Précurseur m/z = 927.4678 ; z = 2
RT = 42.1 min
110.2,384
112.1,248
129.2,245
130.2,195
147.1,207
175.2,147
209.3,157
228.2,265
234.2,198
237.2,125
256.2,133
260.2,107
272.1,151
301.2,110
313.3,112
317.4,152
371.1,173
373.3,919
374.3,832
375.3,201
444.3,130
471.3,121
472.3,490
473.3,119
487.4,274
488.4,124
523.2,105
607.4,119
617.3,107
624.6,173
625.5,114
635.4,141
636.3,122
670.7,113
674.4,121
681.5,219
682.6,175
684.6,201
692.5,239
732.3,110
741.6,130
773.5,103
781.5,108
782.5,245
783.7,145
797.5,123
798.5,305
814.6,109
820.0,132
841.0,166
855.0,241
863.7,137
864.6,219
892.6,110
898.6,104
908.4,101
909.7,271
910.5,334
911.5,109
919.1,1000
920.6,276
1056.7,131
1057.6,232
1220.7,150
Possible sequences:
- (fo)-TDKVYYHHTGHIGGIK	70%
- TDK(fo)VYYHHTGHIGGIK	15%
Localization is not certain.
Fragment matches for the leading candidate:
mz,ion
110.2,H immonium
129.2,y1-18
147.1,y1
260.2,y2
317.4,y3
373.3,b3
444.3,a4
472.3,b4
473.3,b4 iso1
487.4,y5
607.4,a5 or y6-17
617.3,b5-18
624.6,y6
635.4,b5
681.5,y7
741.6,y13^2
781.5,b6-17
782.5,y8
783.7,y8 iso1
798.5,b6
1056.7,y10

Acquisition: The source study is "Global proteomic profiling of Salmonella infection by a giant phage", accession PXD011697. The material is from Salmonella phage SPN3US. Recorded for this sample: material: cells; medium: M9CA medium with glucose. Digestion: trypsin. The mass spectrometer used for acquisition was Orbitrap Fusion Lumos. Low-resolution MS/MS; allow 0.5 m/z on fragment masses.